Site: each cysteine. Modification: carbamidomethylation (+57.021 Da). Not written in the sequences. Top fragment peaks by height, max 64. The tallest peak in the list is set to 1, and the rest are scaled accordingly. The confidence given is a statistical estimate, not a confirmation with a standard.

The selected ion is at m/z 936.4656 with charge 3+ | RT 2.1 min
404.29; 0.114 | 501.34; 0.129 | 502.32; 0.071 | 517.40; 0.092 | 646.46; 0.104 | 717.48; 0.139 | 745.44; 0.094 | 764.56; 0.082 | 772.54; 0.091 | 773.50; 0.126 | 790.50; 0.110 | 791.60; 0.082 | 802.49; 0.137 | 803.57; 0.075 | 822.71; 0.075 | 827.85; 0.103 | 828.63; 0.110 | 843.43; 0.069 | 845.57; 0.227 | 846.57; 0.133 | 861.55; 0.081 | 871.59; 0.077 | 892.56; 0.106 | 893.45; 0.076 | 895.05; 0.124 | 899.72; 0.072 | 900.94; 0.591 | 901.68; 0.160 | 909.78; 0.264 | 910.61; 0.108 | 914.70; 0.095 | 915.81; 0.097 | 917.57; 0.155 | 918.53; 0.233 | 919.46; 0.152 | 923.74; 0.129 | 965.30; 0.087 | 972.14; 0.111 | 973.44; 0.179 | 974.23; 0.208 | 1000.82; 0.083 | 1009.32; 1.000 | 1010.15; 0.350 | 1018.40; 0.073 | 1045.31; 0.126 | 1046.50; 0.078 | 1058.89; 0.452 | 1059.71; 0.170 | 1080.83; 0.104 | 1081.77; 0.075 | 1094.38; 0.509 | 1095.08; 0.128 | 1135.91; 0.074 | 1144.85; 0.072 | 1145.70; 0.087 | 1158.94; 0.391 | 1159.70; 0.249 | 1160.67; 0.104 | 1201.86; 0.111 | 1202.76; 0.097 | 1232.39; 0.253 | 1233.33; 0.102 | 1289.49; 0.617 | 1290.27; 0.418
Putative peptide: TQNFEAVAQ[Deamidated]YQFDFGLRPSIAYLK (25%); or TQNFEAVAQYQ[Deamidated]FDFGLRPSIAYLK (10%)
Neutral mass: 2806.375 Da
Assignments under the best match: 772.54 = b13++ | 790.50 = b7 | 827.85 = y14++ | 843.43 = b8-H2O | 861.55 = b8 | 909.78 = y15++ | 973.44 = b9-NH3 | 974.23 = y16++ | 1009.32 = b17++ or y17++ | 1058.89 = y18++ | 1094.38 = y19++ | 1158.94 = y20++ | 1289.49 = y22++

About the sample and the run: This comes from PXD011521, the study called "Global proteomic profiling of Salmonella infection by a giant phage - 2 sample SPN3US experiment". Digest: trypsin. What were the spectra measured on? LTQ Orbitrap Velos. Low-resolution MS/MS; allow 0.5 m/z on fragment masses.